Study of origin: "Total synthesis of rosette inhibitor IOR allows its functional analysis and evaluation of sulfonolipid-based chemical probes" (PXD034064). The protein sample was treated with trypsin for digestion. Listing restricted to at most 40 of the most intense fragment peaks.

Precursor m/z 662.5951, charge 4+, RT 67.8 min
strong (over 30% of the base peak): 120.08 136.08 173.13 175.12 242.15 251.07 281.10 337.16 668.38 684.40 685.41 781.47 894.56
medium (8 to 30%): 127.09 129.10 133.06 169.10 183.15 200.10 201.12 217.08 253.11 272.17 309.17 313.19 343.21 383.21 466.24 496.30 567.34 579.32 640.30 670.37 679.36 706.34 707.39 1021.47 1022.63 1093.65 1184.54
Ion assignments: a2 = 173.13 | y1 = 175.12 | int. QA = 200.10 | b2 = 201.12 | int. SE = 217.08 | int. IQ = 242.15 | int. LQA = 313.19 | y3 = 383.21 | b4 = 466.24 | y4 = 496.30 | y5 = 567.34 | b5 = 579.32 | y6 = 668.38 | b6 = 707.39 | y7 = 781.47 | y8 = 894.56 | y10 = 1093.65 | b10 = 1184.54
Candidates, best first:
  SIQHLQM(+15.99)QDSELQAQLITALAHR (0.99)
Elemental formula: C112H187N35O37S; Explained intensity: 49%; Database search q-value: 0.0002; Taxon: Salpingoeca rosetta